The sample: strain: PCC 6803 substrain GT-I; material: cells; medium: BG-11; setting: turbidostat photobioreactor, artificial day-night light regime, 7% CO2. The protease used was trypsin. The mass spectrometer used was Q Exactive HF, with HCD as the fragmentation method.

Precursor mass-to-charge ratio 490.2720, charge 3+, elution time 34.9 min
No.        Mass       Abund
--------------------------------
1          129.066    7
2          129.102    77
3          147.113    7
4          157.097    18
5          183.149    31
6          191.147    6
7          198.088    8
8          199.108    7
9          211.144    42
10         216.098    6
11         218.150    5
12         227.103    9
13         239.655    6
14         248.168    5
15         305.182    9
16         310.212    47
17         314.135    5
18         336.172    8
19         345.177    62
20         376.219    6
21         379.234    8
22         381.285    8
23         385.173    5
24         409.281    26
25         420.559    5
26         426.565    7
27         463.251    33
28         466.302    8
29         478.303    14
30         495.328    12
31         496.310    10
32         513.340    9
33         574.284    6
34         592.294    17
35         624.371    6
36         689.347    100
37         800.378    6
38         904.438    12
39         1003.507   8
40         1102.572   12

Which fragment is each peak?
147.113 (y1 +K) | 218.150 (y2 +A) | 305.182 (y3 +S) | 376.219 (y4 +A) | 463.251 (y5 +S) | 592.294 (y6 +E) | 689.347 (y7 +P) | 345.177 (y7 2+) | 904.438 (y9 +SQ) | 1003.507 (y10 +V) | 1102.572 (y11 +V) | 157.097 (b2 +GV) | 466.302 (b5 +PIV) | 574.284 (y6-H2O) | 336.172 (y7-H2O 2+) | 800.378 (y8-NH3) | 129.102 (a2) | 183.149 (int. PI-CO) | 198.088 (int. SQ-H2O) | 199.108 (int. PE-CO) | 211.144 (int. PI) | 216.098 (int. SQ) | 227.103 (int. PE) | 310.212 (int. VPI) | 314.135 (int. PES) | 385.173 (int. PESA) | 409.281 (int. VPIV) | 496.310 (int. PIVVS) | 624.371 (int. PIVVSQ)

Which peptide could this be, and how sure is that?
- GVPIVVSQPESASAK [0.99]